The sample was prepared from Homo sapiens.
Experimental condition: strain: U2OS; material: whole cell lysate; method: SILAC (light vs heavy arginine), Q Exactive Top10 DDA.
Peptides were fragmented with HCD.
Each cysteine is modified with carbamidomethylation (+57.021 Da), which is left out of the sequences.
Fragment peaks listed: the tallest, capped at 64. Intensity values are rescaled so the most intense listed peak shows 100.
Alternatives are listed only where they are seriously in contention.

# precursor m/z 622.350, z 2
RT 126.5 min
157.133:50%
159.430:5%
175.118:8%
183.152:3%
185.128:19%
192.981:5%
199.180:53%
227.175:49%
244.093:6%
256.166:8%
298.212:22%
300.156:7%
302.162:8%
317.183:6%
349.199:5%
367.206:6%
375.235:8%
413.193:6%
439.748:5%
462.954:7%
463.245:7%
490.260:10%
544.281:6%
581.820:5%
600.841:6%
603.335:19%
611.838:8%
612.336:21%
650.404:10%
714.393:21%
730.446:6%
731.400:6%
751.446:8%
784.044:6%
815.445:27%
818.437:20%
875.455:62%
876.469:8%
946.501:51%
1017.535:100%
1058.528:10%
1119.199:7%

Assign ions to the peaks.
157.133 = internal LA-CO, 175.118 = y1, 185.128 = internal LA, 199.180 = a2, 227.175 = b2, 256.166 = internal LAA, 298.212 = b3, 375.235 = y3, 490.260 = y4, 603.335 = y5, 731.400 = y6, 818.437 = y7, 875.455 = y8, 946.501 = y9, 1017.535 = y10

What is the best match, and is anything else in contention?
LLAAGSQLDTVR
Certainty: 90%
Alternative assignments: -

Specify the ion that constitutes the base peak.
The signal at m/z 1017.535 corresponds to y10, namely the last 10 residues (AAGSQLDTVR), charge 1+.

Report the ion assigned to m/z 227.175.
At m/z 227.175 the ion is b2, which denotes the first 2 residues (LL), charge 1+.

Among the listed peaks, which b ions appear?
b2 and b3.

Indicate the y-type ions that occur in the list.
y1, y3, y4, y5, y6, y7, y8, y9 and y10.